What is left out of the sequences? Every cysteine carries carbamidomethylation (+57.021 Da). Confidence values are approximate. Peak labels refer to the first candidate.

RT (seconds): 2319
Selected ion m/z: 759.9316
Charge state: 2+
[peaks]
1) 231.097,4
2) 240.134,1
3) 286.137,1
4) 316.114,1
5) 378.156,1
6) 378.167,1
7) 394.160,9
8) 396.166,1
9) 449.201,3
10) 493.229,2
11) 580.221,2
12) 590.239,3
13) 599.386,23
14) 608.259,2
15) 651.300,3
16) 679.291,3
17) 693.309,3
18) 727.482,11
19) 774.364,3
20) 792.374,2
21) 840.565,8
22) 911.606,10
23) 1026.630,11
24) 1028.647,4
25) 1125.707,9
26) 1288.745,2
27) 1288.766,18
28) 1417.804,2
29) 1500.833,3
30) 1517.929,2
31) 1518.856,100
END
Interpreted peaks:
y5 599.386
y6 727.482
y7 840.565
y8 911.606
y9 1026.630
y10 1125.707
y11 1288.766
y12 1417.804
b2 231.097
b3 394.160
b4 493.229
b5 608.259
b6 679.291
b7 792.374
b5-H2O 590.239
b7-H2O 774.364
a6 651.300
prec 1518.856
int(VDA) 286.137
int(YVD) 378.167
int(YVDA) 449.201
Top candidate: TEYVDALKPLLTR, 99%
Formula: C69H115N17O21
Precursor error: +2.2 ppm
Share of listed intensity explained: 91%
Protein match: Uronate isomerase (uxaC, B8H5V4)
Stretches of unproven order: P9-R13

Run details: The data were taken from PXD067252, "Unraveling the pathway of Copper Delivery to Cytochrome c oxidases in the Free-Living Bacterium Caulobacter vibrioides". The sample was prepared from Caulobacter vibrioides NA1000. Sample conditions: strain: NA1000; material: whole cells. The digest was prepared with trypsin. The measurements were made on timsTOF Pro.